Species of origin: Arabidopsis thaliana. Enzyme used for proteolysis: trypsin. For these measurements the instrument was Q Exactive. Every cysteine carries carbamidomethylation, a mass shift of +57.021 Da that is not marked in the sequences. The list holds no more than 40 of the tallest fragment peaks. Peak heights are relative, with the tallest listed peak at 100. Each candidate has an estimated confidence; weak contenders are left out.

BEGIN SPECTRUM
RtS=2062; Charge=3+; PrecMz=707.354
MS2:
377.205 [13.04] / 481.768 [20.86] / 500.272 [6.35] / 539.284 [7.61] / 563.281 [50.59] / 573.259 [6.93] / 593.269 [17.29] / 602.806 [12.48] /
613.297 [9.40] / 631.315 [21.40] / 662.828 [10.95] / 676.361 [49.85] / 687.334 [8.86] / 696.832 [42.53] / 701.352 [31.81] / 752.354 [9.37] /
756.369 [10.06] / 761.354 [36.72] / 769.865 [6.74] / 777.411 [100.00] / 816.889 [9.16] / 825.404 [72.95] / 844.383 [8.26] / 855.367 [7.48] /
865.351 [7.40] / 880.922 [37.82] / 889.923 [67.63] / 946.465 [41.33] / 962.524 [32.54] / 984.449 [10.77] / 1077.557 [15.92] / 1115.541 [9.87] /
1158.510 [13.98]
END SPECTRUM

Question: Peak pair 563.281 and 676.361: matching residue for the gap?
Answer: Between the peaks lies a gap of 113.080, matching leucine or isoleucine (L/I), for which the residue mass is 113.084.

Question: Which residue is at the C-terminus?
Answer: Arginine (R).

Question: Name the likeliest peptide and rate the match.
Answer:
#1 DLLEKEGEEDGKTIWAMR: 99%

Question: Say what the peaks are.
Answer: 481.768 = y8++ | 500.272 = internal LEKE | 539.284 = y9++ | 563.281 = y4 | 631.315 = y16+++ | 676.361 = y5 | 696.832 = y12++ | 701.352 = p-H2O+++ | 752.354 = y13-H2O++ | 761.354 = y13++ | 777.411 = y6 | 816.889 = y14-NH3++ | 825.404 = y14++ | 880.922 = y15-H2O++ | 889.923 = y15++ | 946.465 = y16++ | 962.524 = y8 | 1077.557 = y9 | 1158.510 = b10